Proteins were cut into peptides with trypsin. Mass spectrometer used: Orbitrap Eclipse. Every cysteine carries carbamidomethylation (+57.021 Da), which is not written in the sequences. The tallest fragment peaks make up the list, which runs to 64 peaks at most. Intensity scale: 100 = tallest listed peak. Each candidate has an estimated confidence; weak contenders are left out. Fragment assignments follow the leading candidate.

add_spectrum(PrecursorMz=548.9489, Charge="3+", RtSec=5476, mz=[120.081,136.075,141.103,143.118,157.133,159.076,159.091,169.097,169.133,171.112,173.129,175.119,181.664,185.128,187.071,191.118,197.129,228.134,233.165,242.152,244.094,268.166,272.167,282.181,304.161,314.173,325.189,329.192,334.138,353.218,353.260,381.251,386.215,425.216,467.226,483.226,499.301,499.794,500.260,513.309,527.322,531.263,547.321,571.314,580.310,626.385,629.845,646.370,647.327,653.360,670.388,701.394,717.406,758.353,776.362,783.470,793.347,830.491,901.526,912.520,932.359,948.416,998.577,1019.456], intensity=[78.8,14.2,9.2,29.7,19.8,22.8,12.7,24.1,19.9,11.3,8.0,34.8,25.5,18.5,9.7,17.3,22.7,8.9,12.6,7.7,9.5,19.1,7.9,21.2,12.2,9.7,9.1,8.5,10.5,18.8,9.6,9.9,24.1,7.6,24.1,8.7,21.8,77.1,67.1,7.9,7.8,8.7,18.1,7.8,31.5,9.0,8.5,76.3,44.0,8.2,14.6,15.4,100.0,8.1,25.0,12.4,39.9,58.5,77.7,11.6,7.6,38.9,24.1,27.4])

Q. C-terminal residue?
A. Residue: arginine (R).

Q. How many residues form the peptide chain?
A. It has 17 residues.

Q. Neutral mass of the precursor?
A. 1643.825 Da, which is the difference m/z − 1.00728 multiplied by 3.

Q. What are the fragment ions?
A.
175.119  y1 +R
272.167  y2 +P
329.192  y3 +G
500.260  y5 +GN
647.327  y6 +F
776.362  y7 +E
948.416  y9 +GD
1019.456  y10 +A
171.112  b2 +AV
228.134  b3 +G
513.309  b6 +LTA
626.385  b7 +L
483.226  y5-17
758.353  y7-18
143.118  a2
242.152  int. LAG
244.094  int. AGD
334.138  int. EFG
120.081  imm F

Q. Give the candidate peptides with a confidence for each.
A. AVGLTALAGDEFGNGPR (confidence 0.99)
Looks chimeric with: VPALAFLPNR (2+, m/z 549.33): b2 197.129, b3 268.166, b4 381.251, y3 386.215, y4 499.301, y5 646.370, y6 717.406, y7 830.491, y8 901.526, y9 998.577